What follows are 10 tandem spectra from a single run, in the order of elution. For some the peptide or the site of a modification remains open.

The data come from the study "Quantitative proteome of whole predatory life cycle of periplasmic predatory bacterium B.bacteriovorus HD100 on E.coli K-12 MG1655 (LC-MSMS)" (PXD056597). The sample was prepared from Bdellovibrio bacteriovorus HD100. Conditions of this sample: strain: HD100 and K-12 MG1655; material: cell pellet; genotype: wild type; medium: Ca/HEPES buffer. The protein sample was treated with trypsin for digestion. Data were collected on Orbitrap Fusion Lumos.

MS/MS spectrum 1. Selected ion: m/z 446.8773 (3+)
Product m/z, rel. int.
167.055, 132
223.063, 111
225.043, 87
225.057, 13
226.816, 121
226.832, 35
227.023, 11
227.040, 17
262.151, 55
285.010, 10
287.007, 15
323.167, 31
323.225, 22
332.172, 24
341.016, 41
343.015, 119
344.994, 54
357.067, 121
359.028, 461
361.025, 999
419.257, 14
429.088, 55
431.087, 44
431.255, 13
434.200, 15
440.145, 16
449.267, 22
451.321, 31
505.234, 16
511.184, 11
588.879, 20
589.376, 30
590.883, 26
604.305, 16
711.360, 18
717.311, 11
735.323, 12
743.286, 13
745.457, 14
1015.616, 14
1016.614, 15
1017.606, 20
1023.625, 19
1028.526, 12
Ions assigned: no ion series assigned
Proposed peptide: unknown
Precursor neutral mass: 1337.610 Da

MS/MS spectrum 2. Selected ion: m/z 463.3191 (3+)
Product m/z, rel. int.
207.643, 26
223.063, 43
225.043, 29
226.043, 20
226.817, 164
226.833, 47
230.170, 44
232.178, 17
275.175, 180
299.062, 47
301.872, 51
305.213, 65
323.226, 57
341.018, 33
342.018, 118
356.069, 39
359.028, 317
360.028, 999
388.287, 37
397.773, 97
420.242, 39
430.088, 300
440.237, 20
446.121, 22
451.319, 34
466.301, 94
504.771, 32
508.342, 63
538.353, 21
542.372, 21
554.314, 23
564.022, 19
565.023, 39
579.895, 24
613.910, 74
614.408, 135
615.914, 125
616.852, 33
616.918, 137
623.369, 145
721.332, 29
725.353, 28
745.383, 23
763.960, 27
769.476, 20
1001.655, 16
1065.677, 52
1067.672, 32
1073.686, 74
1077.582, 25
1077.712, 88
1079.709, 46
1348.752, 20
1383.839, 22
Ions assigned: no ion series assigned
Proposed peptide: not identified
Precursor neutral mass: 1386.935 Da

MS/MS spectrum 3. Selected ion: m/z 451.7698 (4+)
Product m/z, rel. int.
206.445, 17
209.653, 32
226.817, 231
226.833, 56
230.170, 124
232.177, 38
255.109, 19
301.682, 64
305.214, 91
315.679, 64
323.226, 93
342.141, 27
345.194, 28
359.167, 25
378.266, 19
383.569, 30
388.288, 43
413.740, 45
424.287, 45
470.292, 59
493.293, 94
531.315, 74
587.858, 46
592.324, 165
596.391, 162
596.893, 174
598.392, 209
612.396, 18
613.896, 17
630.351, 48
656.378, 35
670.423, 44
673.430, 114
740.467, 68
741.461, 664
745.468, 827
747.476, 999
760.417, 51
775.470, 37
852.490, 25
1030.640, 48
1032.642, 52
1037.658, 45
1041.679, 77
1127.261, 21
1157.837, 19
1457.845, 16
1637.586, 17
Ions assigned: no ion series assigned
Proposed peptide: no reliable match
Precursor neutral mass: 1803.050 Da

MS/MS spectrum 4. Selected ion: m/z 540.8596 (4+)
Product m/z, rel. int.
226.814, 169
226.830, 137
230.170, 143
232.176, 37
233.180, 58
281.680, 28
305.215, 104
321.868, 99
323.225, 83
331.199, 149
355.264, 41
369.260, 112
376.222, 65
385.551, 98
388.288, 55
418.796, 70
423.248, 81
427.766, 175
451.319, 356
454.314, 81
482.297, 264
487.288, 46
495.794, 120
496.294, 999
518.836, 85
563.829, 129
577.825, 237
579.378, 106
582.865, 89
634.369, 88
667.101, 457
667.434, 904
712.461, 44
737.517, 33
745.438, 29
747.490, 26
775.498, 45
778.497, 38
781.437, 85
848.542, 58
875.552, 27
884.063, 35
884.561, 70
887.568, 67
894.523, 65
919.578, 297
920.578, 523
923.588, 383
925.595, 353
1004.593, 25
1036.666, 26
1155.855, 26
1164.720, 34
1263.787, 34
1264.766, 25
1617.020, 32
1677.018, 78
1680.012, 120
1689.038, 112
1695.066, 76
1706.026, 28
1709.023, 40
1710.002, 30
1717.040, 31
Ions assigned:
m/z 451.32: y1 +K(tmtpro)
m/z 712.46: y7^2
m/z 737.52: b1 +(tmtpro)-K(tmtpro)
m/z 369.26: b1^2
m/z 418.80: b2^2 +V
m/z 454.31: b3^2 +A
m/z 1036.67: b4 +E
m/z 518.84: b4^2
m/z 1164.72: b5 +Q
m/z 582.87: b5^2
m/z 305.22: cleaved tag
Proposed peptide: (tmtpro)-K(tmtpro)VAEQLK(tmtpro)K(tmtpro)
Estimated probability: 0.80
Alternatives: none found
Precursor neutral mass: 2159.409 Da

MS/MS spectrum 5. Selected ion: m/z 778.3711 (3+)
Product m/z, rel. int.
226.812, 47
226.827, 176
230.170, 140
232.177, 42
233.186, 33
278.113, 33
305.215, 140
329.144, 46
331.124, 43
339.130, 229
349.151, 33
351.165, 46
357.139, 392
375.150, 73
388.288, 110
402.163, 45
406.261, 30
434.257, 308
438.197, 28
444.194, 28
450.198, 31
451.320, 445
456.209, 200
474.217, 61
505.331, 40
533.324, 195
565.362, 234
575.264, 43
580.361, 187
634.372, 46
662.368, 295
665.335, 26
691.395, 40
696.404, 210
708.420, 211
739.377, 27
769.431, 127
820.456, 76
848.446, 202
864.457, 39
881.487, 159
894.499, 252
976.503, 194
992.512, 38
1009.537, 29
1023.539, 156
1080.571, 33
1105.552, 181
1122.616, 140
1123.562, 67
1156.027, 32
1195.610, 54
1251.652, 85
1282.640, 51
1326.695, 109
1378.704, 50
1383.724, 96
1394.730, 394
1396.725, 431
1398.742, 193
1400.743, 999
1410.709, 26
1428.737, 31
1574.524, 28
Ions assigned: no ion series assigned
Proposed peptide: no reliable match
Precursor neutral mass: 2332.091 Da
Several fragments fit a peptide of similar m/z: (tmtpro)-EVEWQEK(tmtpro) (2+, m/z 778.43): y1 451.32, b2 533.32, y2 580.36, b3 662.37, y3 708.42, b4 848.45, y4 894.50, b5 976.50, y5 1023.54, b6 1105.55, y6 1122.62

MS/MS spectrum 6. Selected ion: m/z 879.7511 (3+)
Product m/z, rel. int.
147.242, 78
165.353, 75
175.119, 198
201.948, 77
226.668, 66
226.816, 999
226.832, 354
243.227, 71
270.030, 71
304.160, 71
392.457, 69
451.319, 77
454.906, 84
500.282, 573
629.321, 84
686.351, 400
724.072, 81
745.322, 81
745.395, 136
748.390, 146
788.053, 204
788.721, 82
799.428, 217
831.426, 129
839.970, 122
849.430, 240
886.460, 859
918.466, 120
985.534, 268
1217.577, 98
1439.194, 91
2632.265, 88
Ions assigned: no ion series assigned
Proposed peptide: unknown
Precursor neutral mass: 2636.231 Da

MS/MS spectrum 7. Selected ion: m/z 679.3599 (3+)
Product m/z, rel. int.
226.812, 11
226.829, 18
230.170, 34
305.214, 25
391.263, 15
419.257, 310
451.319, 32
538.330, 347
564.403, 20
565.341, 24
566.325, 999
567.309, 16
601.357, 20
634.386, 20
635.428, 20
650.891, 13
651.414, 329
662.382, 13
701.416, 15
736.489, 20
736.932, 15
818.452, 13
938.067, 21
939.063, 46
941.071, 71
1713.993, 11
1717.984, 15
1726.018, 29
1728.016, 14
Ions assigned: no ion series assigned
Proposed peptide: not identified
Precursor neutral mass: 2035.058 Da

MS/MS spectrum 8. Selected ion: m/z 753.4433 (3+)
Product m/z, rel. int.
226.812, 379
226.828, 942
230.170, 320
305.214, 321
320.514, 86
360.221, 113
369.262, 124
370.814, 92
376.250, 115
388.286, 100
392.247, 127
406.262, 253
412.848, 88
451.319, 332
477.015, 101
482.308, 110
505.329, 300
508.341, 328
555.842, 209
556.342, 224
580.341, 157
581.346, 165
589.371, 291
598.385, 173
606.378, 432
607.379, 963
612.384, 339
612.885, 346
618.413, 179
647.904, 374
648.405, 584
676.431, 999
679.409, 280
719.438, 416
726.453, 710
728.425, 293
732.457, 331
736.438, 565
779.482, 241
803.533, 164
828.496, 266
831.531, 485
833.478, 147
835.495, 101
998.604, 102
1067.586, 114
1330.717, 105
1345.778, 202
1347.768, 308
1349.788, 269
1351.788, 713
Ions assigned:
m/z 451.32: y1 +K(tmtpro)
m/z 508.34: y2 +G
m/z 719.44: y4 +PN
m/z 360.22: y4^2
m/z 833.48: y5 +N
m/z 369.26: b1^2 +(tmtpro)-K(tmtpro)
m/z 482.31: b3^2 +PE
m/z 555.84: b4^2 +F
m/z 612.38: b5^2 +L
m/z 647.90: b6^2 +A
m/z 305.21: cleaved tag
m/z 556.34: b4^2 M+1
m/z 612.89: b5^2 M+1
m/z 648.41: b6^2 M+1
Proposed peptide: (tmtpro)-K(tmtpro)PEFLAMNPNGK(tmtpro)
Estimated probability: 0.99
Alternatives: none found
PTMs: a TMTpro tag on the N-terminus, a TMTpro tag on K1 and a TMTpro tag on K12 | Elemental formula: C84[13C]21H171N19[15N]6O26S | Calculated mass: 2257.3074 Da | Error: +0.3 ppm | Taxon: Bdellovibrio bacteriovorus | Precursor neutral mass: 2257.308 Da | Order not shown by the fragments: P2-E3, P9-N10
Apparently also in the isolation window: (tmtpro)-GFAVVGYGK(tmtpro) (2+, m/z 753.45): b3 580.34, b4 679.41, y4 728.43, b6 835.50

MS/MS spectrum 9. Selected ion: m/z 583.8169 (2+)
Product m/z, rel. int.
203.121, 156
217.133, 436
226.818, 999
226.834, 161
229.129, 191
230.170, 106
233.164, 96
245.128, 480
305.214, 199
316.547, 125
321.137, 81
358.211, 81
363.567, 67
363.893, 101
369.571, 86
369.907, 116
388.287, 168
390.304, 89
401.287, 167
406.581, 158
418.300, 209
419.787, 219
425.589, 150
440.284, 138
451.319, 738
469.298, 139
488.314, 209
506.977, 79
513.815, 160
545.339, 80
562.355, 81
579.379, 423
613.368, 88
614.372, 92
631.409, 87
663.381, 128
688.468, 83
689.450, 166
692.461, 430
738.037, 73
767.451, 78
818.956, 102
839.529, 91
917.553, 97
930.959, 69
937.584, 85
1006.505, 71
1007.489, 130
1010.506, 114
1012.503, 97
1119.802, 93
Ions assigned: no ion series assigned
Proposed peptide: none found
Precursor neutral mass: 1165.619 Da

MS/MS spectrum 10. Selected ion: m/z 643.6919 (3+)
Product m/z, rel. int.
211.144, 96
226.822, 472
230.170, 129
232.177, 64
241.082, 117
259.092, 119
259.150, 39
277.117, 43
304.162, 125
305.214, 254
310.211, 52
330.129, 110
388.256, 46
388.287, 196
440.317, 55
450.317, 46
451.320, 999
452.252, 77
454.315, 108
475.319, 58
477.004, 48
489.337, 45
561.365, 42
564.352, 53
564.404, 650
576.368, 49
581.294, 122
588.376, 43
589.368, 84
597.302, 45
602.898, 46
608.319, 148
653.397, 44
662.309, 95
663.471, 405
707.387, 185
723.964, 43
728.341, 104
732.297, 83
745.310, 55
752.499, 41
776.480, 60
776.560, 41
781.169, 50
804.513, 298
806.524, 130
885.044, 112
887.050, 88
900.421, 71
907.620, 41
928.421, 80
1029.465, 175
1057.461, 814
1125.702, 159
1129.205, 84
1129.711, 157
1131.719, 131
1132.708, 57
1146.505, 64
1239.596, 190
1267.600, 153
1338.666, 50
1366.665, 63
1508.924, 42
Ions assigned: no ion series assigned
Proposed peptide: no reliable match
Precursor neutral mass: 1928.054 Da